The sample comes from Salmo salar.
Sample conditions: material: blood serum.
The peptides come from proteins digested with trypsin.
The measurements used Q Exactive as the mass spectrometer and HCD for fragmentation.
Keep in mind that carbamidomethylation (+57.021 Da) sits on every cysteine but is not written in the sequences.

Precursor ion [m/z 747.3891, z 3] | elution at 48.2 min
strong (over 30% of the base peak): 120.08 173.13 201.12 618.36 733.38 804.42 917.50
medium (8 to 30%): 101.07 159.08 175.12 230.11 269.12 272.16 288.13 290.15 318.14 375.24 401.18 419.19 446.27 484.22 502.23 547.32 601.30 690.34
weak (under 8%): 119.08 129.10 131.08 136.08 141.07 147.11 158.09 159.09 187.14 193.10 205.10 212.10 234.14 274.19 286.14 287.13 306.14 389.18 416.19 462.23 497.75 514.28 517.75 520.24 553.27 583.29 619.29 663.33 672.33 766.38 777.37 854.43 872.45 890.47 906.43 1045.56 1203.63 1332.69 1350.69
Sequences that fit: no confident match
Observed mass: 2239.145 Da